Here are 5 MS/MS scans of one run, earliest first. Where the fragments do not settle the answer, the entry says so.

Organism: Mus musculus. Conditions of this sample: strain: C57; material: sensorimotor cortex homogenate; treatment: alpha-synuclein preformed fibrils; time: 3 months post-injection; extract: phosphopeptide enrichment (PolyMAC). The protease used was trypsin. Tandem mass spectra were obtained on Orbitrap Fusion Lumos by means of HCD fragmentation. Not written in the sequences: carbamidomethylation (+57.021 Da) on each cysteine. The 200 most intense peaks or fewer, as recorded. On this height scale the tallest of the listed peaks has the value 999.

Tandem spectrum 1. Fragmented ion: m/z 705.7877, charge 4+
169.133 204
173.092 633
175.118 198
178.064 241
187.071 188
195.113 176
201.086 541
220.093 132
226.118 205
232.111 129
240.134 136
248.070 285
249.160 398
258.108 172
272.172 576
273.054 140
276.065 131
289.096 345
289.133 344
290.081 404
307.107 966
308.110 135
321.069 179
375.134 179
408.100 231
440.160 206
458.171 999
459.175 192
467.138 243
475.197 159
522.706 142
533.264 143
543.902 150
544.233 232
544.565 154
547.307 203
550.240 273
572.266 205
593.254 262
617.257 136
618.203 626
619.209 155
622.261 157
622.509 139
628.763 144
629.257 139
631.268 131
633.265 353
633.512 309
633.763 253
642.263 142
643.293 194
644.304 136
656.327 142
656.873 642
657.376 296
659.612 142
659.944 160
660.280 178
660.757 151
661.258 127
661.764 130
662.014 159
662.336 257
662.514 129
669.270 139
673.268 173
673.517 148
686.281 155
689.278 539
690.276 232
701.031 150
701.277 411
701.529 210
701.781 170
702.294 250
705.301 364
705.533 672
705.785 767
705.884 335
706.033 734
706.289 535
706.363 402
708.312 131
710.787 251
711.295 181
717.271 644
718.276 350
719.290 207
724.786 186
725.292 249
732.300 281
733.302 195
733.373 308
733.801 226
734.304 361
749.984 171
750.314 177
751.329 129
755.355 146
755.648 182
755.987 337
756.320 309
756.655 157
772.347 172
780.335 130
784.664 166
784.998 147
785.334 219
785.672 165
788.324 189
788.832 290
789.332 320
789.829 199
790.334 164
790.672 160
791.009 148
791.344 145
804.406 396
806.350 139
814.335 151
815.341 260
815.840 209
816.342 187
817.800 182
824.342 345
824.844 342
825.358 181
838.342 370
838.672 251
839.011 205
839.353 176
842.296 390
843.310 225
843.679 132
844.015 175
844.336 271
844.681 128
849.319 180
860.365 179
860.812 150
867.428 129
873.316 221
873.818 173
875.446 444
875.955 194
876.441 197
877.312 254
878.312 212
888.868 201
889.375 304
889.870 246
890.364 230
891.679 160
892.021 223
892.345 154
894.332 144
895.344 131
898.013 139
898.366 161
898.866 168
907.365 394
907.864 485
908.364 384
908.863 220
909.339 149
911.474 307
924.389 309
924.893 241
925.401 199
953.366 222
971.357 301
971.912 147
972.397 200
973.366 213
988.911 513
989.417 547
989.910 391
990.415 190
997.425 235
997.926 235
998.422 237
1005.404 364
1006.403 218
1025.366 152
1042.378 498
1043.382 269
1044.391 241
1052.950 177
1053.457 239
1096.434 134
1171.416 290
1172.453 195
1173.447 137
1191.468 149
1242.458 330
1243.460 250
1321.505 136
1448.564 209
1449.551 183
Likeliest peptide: no peptide assigned
Precursor neutral mass: 2819.122 Da

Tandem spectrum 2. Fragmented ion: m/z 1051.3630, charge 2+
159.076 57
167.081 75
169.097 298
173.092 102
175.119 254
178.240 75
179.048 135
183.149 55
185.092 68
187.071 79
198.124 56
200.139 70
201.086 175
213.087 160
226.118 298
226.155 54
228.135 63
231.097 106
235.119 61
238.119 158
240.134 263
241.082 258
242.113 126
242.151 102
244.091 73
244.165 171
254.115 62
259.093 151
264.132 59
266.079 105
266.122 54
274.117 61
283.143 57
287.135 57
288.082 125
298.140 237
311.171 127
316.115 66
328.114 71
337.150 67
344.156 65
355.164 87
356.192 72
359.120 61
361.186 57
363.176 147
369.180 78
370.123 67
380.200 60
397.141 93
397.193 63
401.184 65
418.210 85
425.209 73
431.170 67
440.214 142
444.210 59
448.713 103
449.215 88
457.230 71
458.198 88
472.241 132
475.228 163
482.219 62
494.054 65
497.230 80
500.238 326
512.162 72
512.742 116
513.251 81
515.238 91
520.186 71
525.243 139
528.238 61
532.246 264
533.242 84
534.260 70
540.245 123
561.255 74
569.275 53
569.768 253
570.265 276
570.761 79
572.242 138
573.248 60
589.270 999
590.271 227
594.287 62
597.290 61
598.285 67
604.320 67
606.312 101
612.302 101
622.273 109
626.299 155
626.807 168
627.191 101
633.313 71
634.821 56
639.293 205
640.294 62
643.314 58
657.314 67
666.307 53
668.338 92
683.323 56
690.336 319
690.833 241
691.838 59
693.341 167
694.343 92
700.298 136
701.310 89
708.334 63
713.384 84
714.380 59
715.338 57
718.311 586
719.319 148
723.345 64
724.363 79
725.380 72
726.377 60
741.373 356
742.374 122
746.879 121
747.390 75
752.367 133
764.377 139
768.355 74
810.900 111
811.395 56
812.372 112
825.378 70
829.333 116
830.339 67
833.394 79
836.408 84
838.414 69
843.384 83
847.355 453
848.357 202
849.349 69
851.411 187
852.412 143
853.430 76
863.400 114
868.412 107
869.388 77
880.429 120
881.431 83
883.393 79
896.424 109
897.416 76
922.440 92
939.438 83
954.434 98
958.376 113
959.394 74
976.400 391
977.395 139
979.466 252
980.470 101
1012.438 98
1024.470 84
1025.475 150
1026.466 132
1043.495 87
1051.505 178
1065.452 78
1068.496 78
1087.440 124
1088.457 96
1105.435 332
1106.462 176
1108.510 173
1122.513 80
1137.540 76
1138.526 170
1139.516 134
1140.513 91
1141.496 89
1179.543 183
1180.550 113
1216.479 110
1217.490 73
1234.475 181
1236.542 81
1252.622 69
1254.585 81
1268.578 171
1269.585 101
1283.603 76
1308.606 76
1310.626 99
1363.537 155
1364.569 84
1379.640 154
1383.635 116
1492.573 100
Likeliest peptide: not identified
Precursor neutral mass: 2100.711 Da

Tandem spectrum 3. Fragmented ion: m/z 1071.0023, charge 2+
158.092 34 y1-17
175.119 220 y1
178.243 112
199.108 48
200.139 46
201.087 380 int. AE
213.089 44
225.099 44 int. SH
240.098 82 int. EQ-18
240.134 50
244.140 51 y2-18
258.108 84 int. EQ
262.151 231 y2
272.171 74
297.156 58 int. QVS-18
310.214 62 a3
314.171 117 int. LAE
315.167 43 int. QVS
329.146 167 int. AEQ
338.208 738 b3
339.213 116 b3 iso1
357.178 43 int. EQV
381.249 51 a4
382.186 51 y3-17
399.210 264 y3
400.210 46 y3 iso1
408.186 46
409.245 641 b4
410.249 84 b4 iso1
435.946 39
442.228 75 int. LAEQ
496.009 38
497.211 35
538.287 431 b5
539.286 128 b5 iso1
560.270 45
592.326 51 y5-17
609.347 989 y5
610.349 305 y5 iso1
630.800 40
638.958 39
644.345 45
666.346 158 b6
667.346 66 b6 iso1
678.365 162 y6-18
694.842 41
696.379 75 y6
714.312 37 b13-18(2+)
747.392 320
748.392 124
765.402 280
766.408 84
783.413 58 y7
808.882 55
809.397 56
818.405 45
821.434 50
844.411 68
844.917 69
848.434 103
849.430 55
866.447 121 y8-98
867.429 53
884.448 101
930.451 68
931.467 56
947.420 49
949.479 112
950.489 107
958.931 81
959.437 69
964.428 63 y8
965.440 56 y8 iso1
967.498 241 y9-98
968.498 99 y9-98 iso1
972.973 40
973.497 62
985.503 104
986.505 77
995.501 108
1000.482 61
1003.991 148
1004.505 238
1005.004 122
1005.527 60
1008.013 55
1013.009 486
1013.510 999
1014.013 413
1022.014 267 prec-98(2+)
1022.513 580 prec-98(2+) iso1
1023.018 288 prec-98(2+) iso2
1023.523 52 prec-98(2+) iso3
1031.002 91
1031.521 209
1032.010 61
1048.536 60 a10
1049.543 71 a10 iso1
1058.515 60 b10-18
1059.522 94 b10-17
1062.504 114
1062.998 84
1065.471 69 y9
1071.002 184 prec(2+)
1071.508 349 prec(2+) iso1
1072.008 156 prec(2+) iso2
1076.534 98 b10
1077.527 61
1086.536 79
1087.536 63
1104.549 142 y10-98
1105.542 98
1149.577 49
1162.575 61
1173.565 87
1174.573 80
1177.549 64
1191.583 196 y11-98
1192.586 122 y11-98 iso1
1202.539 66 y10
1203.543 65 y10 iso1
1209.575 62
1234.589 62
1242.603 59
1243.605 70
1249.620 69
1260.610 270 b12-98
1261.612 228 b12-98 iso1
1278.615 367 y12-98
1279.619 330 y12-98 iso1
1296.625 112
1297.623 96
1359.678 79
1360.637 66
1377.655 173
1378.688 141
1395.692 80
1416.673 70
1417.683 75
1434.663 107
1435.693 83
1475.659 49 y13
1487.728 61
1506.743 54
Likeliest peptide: [Gln->pyro-Glu]-QLLAEQVSSHTT[Phospho]SSPLHSR 0.85; [Gln->pyro-Glu]-QLLAEQVSSHT[Phospho]TSSPLHSR 0.10
Localization is not certain.
Calculated monoisotopic mass: 2139.9950 Da | Precursor mass error: -2.3 ppm | Cleavages seen: 13 of 18 | Organism: Mus musculus | Precursor neutral mass: 2139.990 Da

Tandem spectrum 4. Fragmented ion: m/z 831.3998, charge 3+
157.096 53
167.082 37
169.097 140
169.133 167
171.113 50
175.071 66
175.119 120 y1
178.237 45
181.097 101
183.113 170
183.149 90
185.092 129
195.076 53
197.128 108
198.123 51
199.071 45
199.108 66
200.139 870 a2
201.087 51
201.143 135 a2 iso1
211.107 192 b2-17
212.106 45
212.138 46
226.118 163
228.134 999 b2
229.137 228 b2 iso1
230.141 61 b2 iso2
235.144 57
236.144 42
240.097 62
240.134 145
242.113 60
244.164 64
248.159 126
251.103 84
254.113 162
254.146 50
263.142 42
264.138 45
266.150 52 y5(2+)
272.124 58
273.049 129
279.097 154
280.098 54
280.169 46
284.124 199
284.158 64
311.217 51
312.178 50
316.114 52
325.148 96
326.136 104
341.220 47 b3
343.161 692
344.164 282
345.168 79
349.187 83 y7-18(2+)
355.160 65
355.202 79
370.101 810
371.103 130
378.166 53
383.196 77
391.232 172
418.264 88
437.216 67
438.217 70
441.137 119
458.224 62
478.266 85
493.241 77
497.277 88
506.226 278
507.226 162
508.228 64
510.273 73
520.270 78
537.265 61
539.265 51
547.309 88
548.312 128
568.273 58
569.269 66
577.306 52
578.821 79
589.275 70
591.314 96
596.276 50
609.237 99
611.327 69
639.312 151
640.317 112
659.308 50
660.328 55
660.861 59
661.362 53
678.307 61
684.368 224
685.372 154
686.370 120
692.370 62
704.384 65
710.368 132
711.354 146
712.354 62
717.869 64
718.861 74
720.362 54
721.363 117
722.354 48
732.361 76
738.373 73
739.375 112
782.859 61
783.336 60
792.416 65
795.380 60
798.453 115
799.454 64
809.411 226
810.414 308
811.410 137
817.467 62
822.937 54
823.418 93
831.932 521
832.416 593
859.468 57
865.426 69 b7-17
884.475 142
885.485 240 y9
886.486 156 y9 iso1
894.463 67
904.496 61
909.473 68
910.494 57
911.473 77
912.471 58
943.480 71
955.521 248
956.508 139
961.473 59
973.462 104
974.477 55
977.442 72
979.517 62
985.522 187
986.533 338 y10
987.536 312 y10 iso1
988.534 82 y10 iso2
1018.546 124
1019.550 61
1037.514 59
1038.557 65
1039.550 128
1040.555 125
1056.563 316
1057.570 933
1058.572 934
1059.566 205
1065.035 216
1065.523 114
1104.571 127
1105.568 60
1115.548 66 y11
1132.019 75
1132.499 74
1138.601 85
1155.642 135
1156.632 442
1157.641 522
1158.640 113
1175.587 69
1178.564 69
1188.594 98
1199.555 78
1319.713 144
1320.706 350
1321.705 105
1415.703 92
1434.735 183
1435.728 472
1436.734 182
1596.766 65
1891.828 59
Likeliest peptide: VQLM[Oxidation]HKEQTVS[Phospho]ETLGPSGEAVR 0.45; VQLM[Oxidation]HKEQT[Phospho]VSETLGPSGEAVR 0.15; other 0.40
Localization is not certain.
Precursor neutral mass: 2491.178 Da
Probable second peptide in the scan: NLDYVATSIHEAVTK [z=2] - 248.159 [y2], 343.161 [b3], 418.264 [y4], 506.226 [b4], 547.309 [y5], 684.368 [y6], 1056.563 [y10], 1155.642 [y11]

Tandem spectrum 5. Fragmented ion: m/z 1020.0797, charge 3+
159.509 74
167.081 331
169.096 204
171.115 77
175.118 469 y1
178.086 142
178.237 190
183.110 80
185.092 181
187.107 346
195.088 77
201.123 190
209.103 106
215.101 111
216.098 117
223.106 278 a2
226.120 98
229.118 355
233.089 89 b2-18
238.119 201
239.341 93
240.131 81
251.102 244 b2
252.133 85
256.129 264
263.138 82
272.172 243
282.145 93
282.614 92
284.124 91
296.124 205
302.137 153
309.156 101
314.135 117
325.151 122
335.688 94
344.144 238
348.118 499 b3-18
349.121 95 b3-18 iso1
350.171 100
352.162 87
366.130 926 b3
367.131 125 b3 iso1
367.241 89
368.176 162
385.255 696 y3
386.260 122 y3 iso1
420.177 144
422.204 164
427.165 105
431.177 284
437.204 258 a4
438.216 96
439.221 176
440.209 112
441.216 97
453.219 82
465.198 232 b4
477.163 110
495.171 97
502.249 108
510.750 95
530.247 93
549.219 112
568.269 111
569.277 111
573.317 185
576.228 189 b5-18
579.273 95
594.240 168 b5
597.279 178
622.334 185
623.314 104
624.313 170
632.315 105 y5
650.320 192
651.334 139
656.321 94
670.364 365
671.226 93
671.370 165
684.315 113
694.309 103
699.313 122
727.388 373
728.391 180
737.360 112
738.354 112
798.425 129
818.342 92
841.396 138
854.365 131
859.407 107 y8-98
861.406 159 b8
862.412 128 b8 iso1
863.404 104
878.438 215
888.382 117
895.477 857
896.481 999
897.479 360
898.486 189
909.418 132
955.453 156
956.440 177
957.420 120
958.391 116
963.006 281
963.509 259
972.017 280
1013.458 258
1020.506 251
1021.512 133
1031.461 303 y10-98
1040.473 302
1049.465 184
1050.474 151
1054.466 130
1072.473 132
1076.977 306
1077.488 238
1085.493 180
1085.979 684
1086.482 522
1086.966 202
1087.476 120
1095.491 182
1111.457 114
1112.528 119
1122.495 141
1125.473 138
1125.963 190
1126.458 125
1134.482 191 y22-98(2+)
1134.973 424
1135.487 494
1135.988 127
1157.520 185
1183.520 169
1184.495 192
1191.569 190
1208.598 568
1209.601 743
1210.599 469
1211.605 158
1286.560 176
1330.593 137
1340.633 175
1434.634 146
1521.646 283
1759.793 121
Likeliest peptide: YSDVEVPASVTGHSFAS[Phospho]DGDS[Phospho]GTCSPLR 0.40; YSDVEVPASVTGHSFAS[Phospho]DGDSGT[Phospho]CSPLR 0.15; YSDVEVPASVTGHS[Phospho]FAS[Phospho]DGDSGTCSPLR 0.10; YSDVEVPAS[Phospho]VTGHSFAS[Phospho]DGDSGTCSPLR 0.05; other 0.30
Localization is not certain.
Precursor neutral mass: 3057.217 Da